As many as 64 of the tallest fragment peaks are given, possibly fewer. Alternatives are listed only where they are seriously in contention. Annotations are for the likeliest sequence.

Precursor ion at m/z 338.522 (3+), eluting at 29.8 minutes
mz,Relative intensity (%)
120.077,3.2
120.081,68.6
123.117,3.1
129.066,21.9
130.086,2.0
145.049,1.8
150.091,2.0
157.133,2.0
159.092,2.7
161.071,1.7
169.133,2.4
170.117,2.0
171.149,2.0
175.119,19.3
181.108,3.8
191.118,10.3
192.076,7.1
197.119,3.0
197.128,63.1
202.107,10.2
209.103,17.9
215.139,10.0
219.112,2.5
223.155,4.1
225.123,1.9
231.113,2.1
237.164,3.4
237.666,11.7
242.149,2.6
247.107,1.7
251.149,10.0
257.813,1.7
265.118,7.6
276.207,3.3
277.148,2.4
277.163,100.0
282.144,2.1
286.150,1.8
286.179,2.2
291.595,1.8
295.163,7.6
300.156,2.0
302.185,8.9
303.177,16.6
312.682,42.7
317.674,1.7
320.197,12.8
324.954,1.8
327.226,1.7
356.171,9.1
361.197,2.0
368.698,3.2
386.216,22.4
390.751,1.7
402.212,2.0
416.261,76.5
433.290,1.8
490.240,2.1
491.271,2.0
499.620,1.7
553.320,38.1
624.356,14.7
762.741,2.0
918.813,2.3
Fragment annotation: 120.081 is F immonium, 175.119 is y1, 181.108 is int. AH-28, 191.118 is int. FA-28, 209.103 is int. AH, 215.139 is a2, 219.112 is int. FA, 223.155 is int. HL-28, 225.123 is b2-18, 242.149 is int. LQ, 251.149 is int. HL, 257.813 is y6^3, 277.163 is y4^2, 286.150 is y2-17, 303.177 is y2, 312.682 is y5^2, 356.171 is int. FAH, 386.216 is y6^2, 416.261 is y3, 553.320 is y4, 624.356 is y5
Candidates, best first:
* EIFAHLQR (secure)
Modified residues: none
Calculated mass: 1012.5454 Da
Share of listed intensity explained: 68%
Bond coverage: 6 of 7
From protein: ATP-dependent RNA helicase DeaD (deaD, A0A2K8UFI2)
Position in protein: 824-831
Species: Candidatus Thiodictyon
Neutral mass: 1012.544 Da

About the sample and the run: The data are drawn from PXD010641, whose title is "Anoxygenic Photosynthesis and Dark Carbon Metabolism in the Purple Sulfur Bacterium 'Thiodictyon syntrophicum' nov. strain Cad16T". The analysed material came from Candidatus Thiodictyon syntrophicum str. Cad16. Recorded for this sample: strain: Cad16T; genome: GCA_002813775.1; material: cells from in situ dialysis bag culture; medium: autotrophic Pfennig's medium II; setting: Lake Cadagno chemocline, in situ. Digestion of the proteins employed trypsin. The fragmentation method was HCD, and the measurements were made on Q Exactive.